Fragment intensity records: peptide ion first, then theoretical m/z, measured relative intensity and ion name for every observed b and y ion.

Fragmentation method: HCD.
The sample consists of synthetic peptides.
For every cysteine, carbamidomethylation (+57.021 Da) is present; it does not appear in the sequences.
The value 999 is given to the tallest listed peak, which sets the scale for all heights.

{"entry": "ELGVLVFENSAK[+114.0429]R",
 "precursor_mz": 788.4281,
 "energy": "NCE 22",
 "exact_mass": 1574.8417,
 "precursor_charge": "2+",
 "Mz": [175.119, 243.134, 300.155, 399.224, 417.257, 488.294, 512.308, 532.778, 575.326, 589.320, 611.376, 638.854, 667.365, 689.369, 723.907, 758.445, 818.411, 887.487, 965.480, 1001.530, 1064.548, 1088.562, 1159.599, 1177.632, 1276.701, 1333.722, 1401.737],
 "I": [90, 30, 100, 300, 70, 60, 290, 20, 90, 120, 360, 70, 320, 210, 20, 90, 310, 70, 999, 20, 529, 20, 20, 509, 10, 40, 60],
 "annotation": ["y1", "b2", "b3", "b4", "y2", "y3", "b5", "y8++", "y4", "y9++", "b6", "y10++", "y11++", "y5", "y12++", "b7", "y6", "b8", "y7", "b9", "y8", "b10", "b11", "y9", "y10", "y11", "b12"]}

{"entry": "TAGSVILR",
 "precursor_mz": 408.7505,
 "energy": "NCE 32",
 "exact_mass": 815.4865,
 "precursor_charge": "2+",
 "Mz": [173.092, 175.119, 230.114, 288.203, 401.287, 500.355, 587.388, 644.409, 715.446],
 "I": [280, 150, 40, 60, 150, 100, 120, 999, 170],
 "annotation": ["b2", "y1", "b3", "y2", "y3", "y4", "y5", "y6", "y7"]}

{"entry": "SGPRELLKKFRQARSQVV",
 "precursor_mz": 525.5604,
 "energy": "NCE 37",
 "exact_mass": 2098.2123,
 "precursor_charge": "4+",
 "Mz": [118.086, 145.061, 217.155, 264.132, 320.674, 398.215, 438.266, 441.264, 449.605, 472.275, 487.300, 505.311, 524.995, 527.257, 545.809, 556.665, 585.676, 588.346, 609.857, 620.043, 628.362, 640.341, 652.394, 656.896, 659.383, 661.385, 671.401, 673.904, 730.446, 753.425, 786.988, 787.442, 851.510, 878.010, 881.520],
 "I": [170, 70, 40, 30, 30, 50, 50, 10, 60, 40, 30, 20, 50, 260, 300, 50, 160, 50, 999, 60, 500, 470, 799, 30, 30, 90, 270, 949, 230, 240, 20, 50, 20, 20, 70],
 "annotation": ["y1", "b2", "y2", "b5++", "b6++", "b4", "b11+++", "b8++", "y11+++", "y8++", "y12+++", "b9++", "y13+++", "b5", "y9++", "b14+++", "b15+++", "y5", "y10++", "y15+++", "b16+++", "b6", "y16+++", "b11++", "y6", "b17+++", "y17+++", "y11++", "y12++", "b7", "y13++", "y7", "y14++", "b15++", "b8"]}

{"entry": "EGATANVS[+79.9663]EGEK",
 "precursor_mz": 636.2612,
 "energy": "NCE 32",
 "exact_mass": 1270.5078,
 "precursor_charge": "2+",
 "Mz": [147.113, 187.071, 258.108, 333.177, 359.156, 421.668, 430.193, 462.219, 507.711, 629.218, 842.329, 913.366, 1014.414, 1142.473],
 "I": [390, 999, 609, 559, 210, 150, 140, 400, 80, 679, 949, 779, 380, 80],
 "annotation": ["y1", "b2", "b3", "y3", "b4", "y7++", "b5", "y4", "y9++", "y5", "y7", "y8", "y9", "y11"]}

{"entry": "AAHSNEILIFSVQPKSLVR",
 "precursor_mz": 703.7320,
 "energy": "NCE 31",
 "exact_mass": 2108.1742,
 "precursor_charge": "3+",
 "Mz": [175.119, 280.140, 350.229, 362.175, 367.172, 418.717, 463.793, 474.303, 475.259, 481.215, 507.309, 548.793, 580.843, 602.398, 610.258, 637.385, 693.927, 699.451, 723.342, 750.469, 814.990, 827.510, 836.426, 872.012, 915.528, 926.578, 949.510, 984.057, 1013.610, 1096.579, 1160.679, 1183.611, 1273.763, 1386.847],
 "I": [130, 230, 170, 40, 100, 110, 50, 90, 60, 40, 80, 50, 160, 50, 180, 70, 80, 999, 280, 40, 50, 370, 430, 60, 220, 160, 280, 20, 260, 70, 310, 40, 80, 70],
 "annotation": ["y1", "b3", "y6++", "b7++", "b4", "b8++", "y8++", "y4", "b9++", "b5", "y9++", "b10++", "y10++", "y5", "b6", "y11++", "y12++", "y6", "b7", "y13++", "y14++", "y7", "b8", "y15++", "y16++", "y8", "b9", "y17++", "y9", "b10", "y10", "b11", "y11", "y12"]}

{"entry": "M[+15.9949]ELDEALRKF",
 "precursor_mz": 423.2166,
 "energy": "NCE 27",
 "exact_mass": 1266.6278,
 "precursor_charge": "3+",
 "Mz": [166.086, 225.645, 277.085, 282.187, 294.181, 317.705, 382.227, 390.169, 439.740, 450.282, 496.282, 505.196, 560.803, 563.366, 634.239, 634.404, 763.446, 878.473],
 "I": [150, 10, 110, 90, 50, 380, 360, 40, 999, 150, 679, 50, 240, 240, 20, 160, 80, 100],
 "annotation": ["y1", "y3++", "b2", "y4++", "y2", "y5++", "y6++", "b3", "y7++", "y3", "y8++", "b4", "y9++", "y4", "b5", "y5", "y6", "y7"]}

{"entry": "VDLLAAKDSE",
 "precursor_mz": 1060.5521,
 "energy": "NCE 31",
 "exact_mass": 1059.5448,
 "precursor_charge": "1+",
 "Mz": [328.187, 441.271, 478.214, 512.308, 549.251, 583.345, 620.289, 711.440, 733.373, 826.467, 846.457, 913.499, 961.484],
 "I": [929, 320, 999, 320, 799, 240, 539, 90, 160, 549, 220, 210, 90],
 "annotation": ["b3", "b4", "y4", "b5", "y5", "b6", "y6", "b7", "y7", "b8", "y8", "b9", "y9"]}

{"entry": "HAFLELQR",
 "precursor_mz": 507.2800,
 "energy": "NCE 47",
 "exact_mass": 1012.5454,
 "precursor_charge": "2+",
 "Mz": [175.119, 209.103, 303.178, 356.172, 416.262, 469.256, 545.304, 598.298, 658.388, 805.457, 876.494],
 "I": [799, 999, 140, 100, 300, 20, 90, 10, 130, 170, 180],
 "annotation": ["y1", "b2", "y2", "b3", "y3", "b4", "y4", "b5", "y5", "y6", "y7"]}

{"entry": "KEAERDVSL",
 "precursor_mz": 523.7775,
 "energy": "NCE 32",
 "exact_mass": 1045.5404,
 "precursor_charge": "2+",
 "Mz": [132.102, 219.134, 258.145, 329.182, 365.180, 414.714, 458.225, 589.330, 614.326, 718.373, 729.353, 789.410, 828.421, 915.453, 918.453],
 "I": [90, 170, 40, 10, 150, 90, 140, 70, 20, 80, 100, 829, 80, 40, 999],
 "annotation": ["y1", "y2", "b2", "b3", "b6++", "b7++", "b4", "y5", "b5", "y6", "b6", "y7", "b7", "b8", "y8"]}

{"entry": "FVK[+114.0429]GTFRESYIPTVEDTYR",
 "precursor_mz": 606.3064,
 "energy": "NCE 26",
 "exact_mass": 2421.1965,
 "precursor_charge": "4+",
 "Mz": [175.119, 247.144, 338.182, 342.153, 391.688, 439.230, 489.282, 490.738, 540.285, 547.619, 554.257, 583.801, 665.333, 672.328, 683.299, 721.875, 770.401, 782.368, 820.925, 870.459, 883.416, 980.468, 1329.659, 1442.743],
 "I": [70, 110, 80, 20, 70, 160, 70, 480, 40, 40, 400, 120, 739, 40, 929, 999, 60, 420, 190, 50, 200, 250, 90, 50],
 "annotation": ["y1", "b2", "y2", "y5++", "y6++", "y3", "b3", "y8++", "b8++", "b13+++", "y4", "b9++", "b10++", "y11++", "y5", "b11++", "b12++", "y6", "b13++", "b14++", "y7", "y8", "b10", "b11"]}

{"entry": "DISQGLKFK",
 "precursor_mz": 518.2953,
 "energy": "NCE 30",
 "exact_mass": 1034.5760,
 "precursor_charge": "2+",
 "Mz": [147.113, 229.118, 294.181, 316.150, 360.724, 404.240, 422.276, 444.209, 460.782, 501.230, 535.360, 592.382, 614.314, 720.440, 807.472, 889.478],
 "I": [120, 410, 140, 80, 30, 350, 120, 10, 220, 10, 40, 509, 20, 180, 999, 50],
 "annotation": ["y1", "b2", "y2", "b3", "y6++", "y7++", "y3", "b4", "y8++", "b5", "y4", "y5", "b6", "y6", "y7", "b8"]}